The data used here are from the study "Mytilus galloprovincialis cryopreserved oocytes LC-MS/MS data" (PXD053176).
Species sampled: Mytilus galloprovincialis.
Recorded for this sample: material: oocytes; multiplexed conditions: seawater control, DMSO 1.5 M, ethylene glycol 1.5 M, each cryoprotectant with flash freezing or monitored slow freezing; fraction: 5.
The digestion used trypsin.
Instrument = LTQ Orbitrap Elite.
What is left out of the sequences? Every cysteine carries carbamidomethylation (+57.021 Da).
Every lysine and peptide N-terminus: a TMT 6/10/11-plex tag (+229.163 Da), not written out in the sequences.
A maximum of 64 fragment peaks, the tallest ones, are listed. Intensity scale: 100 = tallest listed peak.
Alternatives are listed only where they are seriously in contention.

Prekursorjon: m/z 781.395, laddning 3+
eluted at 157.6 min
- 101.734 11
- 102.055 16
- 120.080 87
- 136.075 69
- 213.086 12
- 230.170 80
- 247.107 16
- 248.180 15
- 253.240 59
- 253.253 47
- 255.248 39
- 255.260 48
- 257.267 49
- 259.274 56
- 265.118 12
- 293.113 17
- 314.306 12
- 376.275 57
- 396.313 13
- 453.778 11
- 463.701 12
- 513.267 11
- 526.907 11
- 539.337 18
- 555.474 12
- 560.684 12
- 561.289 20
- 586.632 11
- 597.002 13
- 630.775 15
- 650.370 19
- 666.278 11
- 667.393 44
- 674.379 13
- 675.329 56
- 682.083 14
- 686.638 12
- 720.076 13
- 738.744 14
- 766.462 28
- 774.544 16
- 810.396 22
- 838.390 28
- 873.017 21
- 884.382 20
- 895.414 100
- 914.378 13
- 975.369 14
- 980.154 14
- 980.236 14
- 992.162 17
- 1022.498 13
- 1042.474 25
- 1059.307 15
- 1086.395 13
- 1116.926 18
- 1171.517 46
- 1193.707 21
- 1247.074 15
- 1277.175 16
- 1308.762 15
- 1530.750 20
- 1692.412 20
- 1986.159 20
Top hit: MAENYGFEYELVQYK - 0.99
Modified residues: only the fixed ones | Formula: C103[13C]8H162N20[15N]2O31S | Protein match: UDP-glucose:glycoprotein glucosyltransferase (MGAL_10B055210, A0A8B6CDP2) | Organism: Mytilus galloprovincialis | Observed mass: 2341.163 Da | Residues the ladder does not order: M1-E3, Y9-L11
What each peak is:
- 101.734 11 "unknown"
- 102.055 16 "imm(E)"
- 120.080 87 "imm(F)"
- 136.075 69 "imm(Y)"
- 213.086 12 "unknown"
- 230.170 80 "whole tag"
- 247.107 16 "unknown"
- 248.180 15 "unknown"
- 253.240 59 "unknown"
- 253.253 47 "unknown"
- 255.248 39 "unknown"
- 255.260 48 "unknown"
- 257.267 49 "unknown"
- 259.274 56 "unknown"
- 265.118 12 "unknown"
- 293.113 17 "unknown"
- 314.306 12 "unknown"
- 376.275 57 "y1"
- 396.313 13 "unknown"
- 453.778 11 "unknown"
- 463.701 12 "unknown"
- 513.267 11 "unknown"
- 526.907 11 "unknown"
- 539.337 18 "y2"
- 555.474 12 "unknown"
- 560.684 12 "unknown"
- 561.289 20 "b3"
- 586.632 11 "unknown"
- 597.002 13 "unknown"
- 630.775 15 "unknown"
- 650.370 19 "y3-NH3"
- 666.278 11 "unknown"
- 667.393 44 "y3"
- 674.379 13 "unknown"
- 675.329 56 "b4"
- 682.083 14 "unknown"
- 686.638 12 "unknown"
- 720.076 13 "unknown"
- 738.744 14 "unknown"
- 766.462 28 "y4"
- 774.544 16 "unknown"
- 810.396 22 "a5"
- 838.390 28 "b5"
- 873.017 21 "unknown"
- 884.382 20 "unknown"
- 895.414 100 "b6"
- 914.378 13 "unknown"
- 975.369 14 "unknown"
- 980.154 14 "unknown"
- 980.236 14 "unknown"
- 992.162 17 "unknown"
- 1022.498 13 "unknown"
- 1042.474 25 "b7"
- 1059.307 15 "unknown"
- 1086.395 13 "unknown"
- 1116.926 18 "unknown"
- 1171.517 46 "b8"
- 1193.707 21 "unknown"
- 1247.074 15 "unknown"
- 1277.175 16 "unknown"
- 1308.762 15 "unknown"
- 1530.750 20 "unknown"
- 1692.412 20 "unknown"
- 1986.159 20 "unknown"